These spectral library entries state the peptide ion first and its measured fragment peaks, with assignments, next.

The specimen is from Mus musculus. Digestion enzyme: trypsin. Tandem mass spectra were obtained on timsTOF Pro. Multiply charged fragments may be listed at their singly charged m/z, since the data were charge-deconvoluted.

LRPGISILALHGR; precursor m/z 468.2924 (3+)
(209.1852,4); (253.1628,3) = b2-NH3; (270.1903,5) = b2; (277.1606,6) = y5(2+);
(304.1820,5) = b6-NH3(2+); (311.2062,6); (317.6849,4); (322.1738,3);
(327.2123,4); (333.2262,3); (352.1675,8) = y3-NH3; (362.2238,5);
(369.1976,38) = y3; (374.1537,3); (379.2323,4); (406.2688,6);
(411.7287,3); (422.2885,4); (424.2630,10) = b4; (425.7722,3) = b8(2+);
(445.2186,4); (465.2504,5) = y4-NH3; (473.2635,5); (482.2833,39) = y4;
(484.2839,4); (495.3031,24); (509.3547,12) = a5; (529.2861,5);
(537.3490,30) = b5; (543.3234,19); (553.3193,100) = y5; (573.2451,4);
(594.3737,7); (596.3880,24) = a6; (600.3398,20); (603.3535,4);
(606.3714,47) = b6-H2O; (624.3813,62) = b6; (648.3894,7); (649.3751,14) = y6-NH3;
(654.3484,4); (657.0231,5); (660.3956,4); (666.4031,65) = y6;
(683.8750,5); (709.4700,58) = a7; (712.4671,4); (720.4393,3) = b7-NH3;
(725.3848,3); (737.4100,3); (737.4658,61) = b7; (747.4087,5);
(771.4133,3); (773.4656,3); (780.4939,9); (796.4202,3);
(822.5500,12) = a8; (850.5463,3) = b8; (851.5583,4); (893.5900,13) = a9;
(895.5933,6); (921.5825,12) = b9; (1006.6785,5); (2032.0856,4)
Conf.: secure

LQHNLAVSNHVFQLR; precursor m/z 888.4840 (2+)
(342.1982,2); (342.2245,5); (379.2060,6) = b3; (389.2189,4) = int. FQL;
(493.2503,2) = b4; (513.2224,4); (522.2608,2); (563.3291,1) = y4;
(606.3430,4) = b5; (664.3520,2); (677.3728,2) = b6; (678.3689,4);
(699.8810,5); (706.3561,3); (738.4602,8); (745.3861,4);
(776.4372,2) = b7; (797.9227,4); (798.4075,7); (812.4601,5);
(814.9168,3); (837.4258,14); (879.9752,11) = prec-NH3(2+); (880.3995,5);
(880.4649,3); (890.9890,6); (896.2792,3); (958.6902,11);
(960.5095,2); (977.4963,2); (978.5106,2); (1000.5193,7) = y8;
(1013.6704,2); (1014.8537,5); (1100.5419,2); (1191.2833,5);
(1517.7771,8) = y13-NH3; (1534.8179,24) = y13; (1775.9603,100) = prec
Conf.: secure

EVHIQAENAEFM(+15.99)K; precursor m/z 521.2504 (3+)
(211.0704,4); (223.1591,4); (272.6583,4); (286.1030,8);
(295.1457,4); (304.1118,9); (320.1689,4); (348.1679,14) = b3-H2O;
(366.1779,4) = b3; (367.1807,7); (375.2023,6); (377.2192,8) = y3-CH4SO;
(420.2182,5); (423.2046,4) = y3-H2O; (433.2571,4); (437.2067,4);
(441.2146,13) = y3; (461.2466,16) = b4-H2O; (477.2400,33); (479.2599,13) = b4;
(498.0348,4); (506.2559,10) = y4-CH4SO; (546.2626,3); (552.2509,11) = y4-H2O;
(563.7081,6); (570.2548,11) = y4; (577.2961,10) = y5-CH4SO; (588.2983,4);
(589.3066,16) = b5-H2O; (606.2940,4); (607.3166,15) = b5; (615.3165,5);
(624.3082,100); (641.2951,19) = y5; (660.3474,4) = b6-H2O; (663.3318,4);
(669.3691,4); (671.8002,5); (674.3118,12); (678.3581,16) = b6;
(679.3553,17); (691.3367,11) = y6-CH4SO; (720.2964,4); (737.3931,31);
(738.3058,12) = y6-NH3; (755.3396,21) = y6; (757.3439,4); (761.3436,4);
(762.3896,5); (766.3054,4); (788.3902,5); (790.3734,4) = b7-NH3;
(802.3983,4); (807.3960,10) = b7; (852.4184,51); (921.4425,5) = b8;
(1031.4773,5); (1258.5140,4); (1269.5680,5); (1277.5969,5);
(1287.6716,14); (1388.7382,5); (1544.8271,3); (1561.8379,10)
Conf.: secure

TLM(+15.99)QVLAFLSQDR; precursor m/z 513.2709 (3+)
(216.0987,3) = int. SQ; (276.0995,4) = int. M(+15.99)Q; (281.1573,3); (340.1837,3);
(362.1736,9) = b3; (379.1989,4); (384.1514,3); (385.2099,3);
(400.1974,3) = y3-H2O; (416.2235,5); (418.2030,16) = y3; (425.1762,3);
(443.2513,4); (460.2571,5); (472.2138,4); (476.2105,4);
(488.2062,5) = y4-NH3; (488.2526,6) = int. LM(+15.99)QV; (490.2335,17) = b4; (498.7636,4);
(499.2635,5); (505.2353,100) = y4; (548.2996,6); (555.3048,4);
(555.3460,3); (561.3079,6) = a5; (571.2930,6) = b5-H2O; (572.2728,4) = b5-NH3;
(589.3000,38) = b5; (591.3172,4); (601.2972,5) = y5-NH3; (615.8361,3);
(616.3259,3); (618.3190,65) = y5; (638.3862,3) = b6-CH4SO; (639.3076,3);
(660.3370,3); (675.3553,4); (700.3431,4); (702.3845,12) = b6;
(709.4193,4) = b7-CH4SO; (728.4004,4); (739.3849,3); (755.4034,7) = b7-H2O;
(765.3873,57) = y6; (773.4211,21) = b7; (818.4105,3) = y7-H2O; (826.4218,3);
(836.4258,47) = y7; (949.5095,7) = y8; (965.4391,3); (1007.5372,4);
(1027.5286,19); (1031.4761,3); (1067.5930,10); (1167.6136,3);
(1258.6541,9); (1357.7264,12); (1425.8610,7); (1537.7968,3) = prec;
(1537.9109,4); (1675.8374,4); (1969.0500,6); (2117.0718,3)
Conf.: secure